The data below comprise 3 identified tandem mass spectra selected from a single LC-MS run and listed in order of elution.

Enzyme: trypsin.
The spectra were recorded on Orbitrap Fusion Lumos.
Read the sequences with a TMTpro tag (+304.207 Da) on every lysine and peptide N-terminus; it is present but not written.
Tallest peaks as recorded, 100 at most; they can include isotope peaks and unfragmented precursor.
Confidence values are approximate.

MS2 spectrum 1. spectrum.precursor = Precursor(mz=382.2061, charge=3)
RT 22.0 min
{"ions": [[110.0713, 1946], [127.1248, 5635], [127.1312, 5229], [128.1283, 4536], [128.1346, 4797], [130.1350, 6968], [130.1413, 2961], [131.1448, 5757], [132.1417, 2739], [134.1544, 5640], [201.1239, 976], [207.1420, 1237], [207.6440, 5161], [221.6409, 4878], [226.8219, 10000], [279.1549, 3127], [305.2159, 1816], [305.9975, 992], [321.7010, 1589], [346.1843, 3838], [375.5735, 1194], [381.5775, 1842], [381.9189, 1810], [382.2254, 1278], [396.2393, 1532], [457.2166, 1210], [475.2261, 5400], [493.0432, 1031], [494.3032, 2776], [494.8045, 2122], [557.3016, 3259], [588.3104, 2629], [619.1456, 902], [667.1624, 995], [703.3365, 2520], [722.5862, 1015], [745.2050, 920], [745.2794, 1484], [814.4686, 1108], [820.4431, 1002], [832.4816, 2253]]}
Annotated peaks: 346.18 y3, 475.23 y4, 588.31 y5, 703.34 y6, 221.64 b1++, 557.30 b2, 279.15 b2++, 457.22 y4-H2O, 110.07 immonium H, 305.22 whole tag, 127.12 reporter, 127.13 reporter, 128.13 reporter, 128.13 reporter, 130.14 reporter, 130.14 reporter, 131.14 reporter, 132.14 reporter, 134.15 reporter
Sequences that fit: {"HDIEGNR": "98%"}
Calculated monoisotopic mass: 1143.5957 Da | Precursor mass error: +0.7 ppm

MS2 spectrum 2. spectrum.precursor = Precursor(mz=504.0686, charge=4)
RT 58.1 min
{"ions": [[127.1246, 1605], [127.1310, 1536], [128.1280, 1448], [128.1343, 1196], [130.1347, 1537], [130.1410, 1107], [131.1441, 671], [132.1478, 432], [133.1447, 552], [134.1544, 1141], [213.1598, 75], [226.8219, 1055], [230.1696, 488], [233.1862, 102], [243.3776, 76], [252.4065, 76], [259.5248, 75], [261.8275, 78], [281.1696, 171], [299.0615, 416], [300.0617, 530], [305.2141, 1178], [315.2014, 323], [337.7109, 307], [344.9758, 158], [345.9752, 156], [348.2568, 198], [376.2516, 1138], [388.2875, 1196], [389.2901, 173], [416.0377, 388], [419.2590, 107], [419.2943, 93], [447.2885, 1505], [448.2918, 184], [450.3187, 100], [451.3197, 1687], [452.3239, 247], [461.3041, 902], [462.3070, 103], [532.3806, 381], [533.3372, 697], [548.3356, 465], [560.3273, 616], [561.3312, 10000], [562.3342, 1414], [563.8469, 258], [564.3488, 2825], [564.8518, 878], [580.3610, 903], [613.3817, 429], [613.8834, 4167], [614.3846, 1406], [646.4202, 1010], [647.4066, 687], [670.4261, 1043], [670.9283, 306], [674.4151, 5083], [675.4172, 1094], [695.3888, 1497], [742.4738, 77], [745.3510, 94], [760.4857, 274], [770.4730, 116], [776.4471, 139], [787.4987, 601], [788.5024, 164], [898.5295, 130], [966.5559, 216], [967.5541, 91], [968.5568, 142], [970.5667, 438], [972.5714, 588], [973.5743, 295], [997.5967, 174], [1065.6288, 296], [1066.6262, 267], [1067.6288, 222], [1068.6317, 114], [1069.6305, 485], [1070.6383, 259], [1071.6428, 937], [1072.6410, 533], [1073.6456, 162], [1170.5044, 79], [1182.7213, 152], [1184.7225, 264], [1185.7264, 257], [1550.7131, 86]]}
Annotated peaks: 451.32 y1, 580.36 y2, 695.39 y3, 564.35 y4++, 613.88 y5++, 670.43 y6++, 376.25 b1, 447.29 b2, 561.33 b3, 674.42 b4, 787.50 b5, 770.47 b5-NH3, 348.26 a1, 419.29 a2, 533.34 a3, 646.42 a4, 213.16 int(IV), 532.38 int(VK), 548.34 int(KD), 647.41 int(VKD), 760.49 int(IVKD), 776.45 int(VKDE), 305.21 whole tag, 127.12 reporter, 127.13 reporter, 128.13 reporter, 128.13 reporter, 130.13 reporter, 130.14 reporter, 131.14 reporter, 132.15 reporter, 133.14 reporter, 134.15 reporter, 448.29 b2 isotope, 452.32 y1 isotope, 562.33 b3 isotope, 564.85 y4++ isotope, 614.38 y5++ isotope, 670.93 y6++ isotope, 675.42 b4 isotope, 788.50 b5 isotope
Sequences that fit: {"AANIIVKDEK": "99%"}
Calculated monoisotopic mass: 2012.2452 Da | Precursor mass error: +0.1 ppm

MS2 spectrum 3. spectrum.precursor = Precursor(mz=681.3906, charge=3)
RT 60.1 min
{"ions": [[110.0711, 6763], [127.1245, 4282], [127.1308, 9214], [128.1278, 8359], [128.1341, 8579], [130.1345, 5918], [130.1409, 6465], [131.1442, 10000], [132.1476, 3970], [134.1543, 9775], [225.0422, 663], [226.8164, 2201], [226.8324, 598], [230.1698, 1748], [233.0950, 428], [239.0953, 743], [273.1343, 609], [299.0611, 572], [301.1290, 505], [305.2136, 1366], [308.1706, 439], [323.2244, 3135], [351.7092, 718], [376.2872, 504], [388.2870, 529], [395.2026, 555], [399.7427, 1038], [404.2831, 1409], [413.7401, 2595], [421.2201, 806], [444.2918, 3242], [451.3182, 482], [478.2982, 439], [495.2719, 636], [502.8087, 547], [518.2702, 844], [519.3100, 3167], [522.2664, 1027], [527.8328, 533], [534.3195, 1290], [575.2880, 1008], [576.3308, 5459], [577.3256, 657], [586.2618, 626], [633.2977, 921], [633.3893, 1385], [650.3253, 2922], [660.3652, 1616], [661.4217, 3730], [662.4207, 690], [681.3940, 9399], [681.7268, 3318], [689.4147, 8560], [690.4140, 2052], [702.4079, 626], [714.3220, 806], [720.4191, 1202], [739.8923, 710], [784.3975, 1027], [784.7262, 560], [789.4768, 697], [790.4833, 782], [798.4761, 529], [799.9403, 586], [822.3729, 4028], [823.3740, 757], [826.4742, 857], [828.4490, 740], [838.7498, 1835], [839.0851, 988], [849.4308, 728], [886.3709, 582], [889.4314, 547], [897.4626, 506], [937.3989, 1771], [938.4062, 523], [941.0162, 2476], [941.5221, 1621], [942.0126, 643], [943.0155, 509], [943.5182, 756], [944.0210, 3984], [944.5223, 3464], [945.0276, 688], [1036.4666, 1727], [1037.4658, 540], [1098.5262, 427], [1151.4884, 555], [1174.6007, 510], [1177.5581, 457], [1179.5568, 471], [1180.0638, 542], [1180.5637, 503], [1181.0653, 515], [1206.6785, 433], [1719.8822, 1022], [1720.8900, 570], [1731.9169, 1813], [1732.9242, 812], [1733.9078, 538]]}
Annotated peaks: 444.29 y4, 660.37 y6, 889.43 y8, 1174.60 y11, 478.30 b3++, 527.83 b4++, 799.94 b9++, 828.45 b10++, 681.39 p+++, 305.21 whole tag, 127.12 reporter, 127.13 reporter, 128.13 reporter, 128.13 reporter, 130.13 reporter, 130.14 reporter, 131.14 reporter, 132.15 reporter, 134.15 reporter, 681.73 p+++ isotope
Sequences that fit: {"MKSVVNDTDGIVR": "90%"}
Calculated monoisotopic mass: 2041.1487 Da | Precursor mass error: +0.6 ppm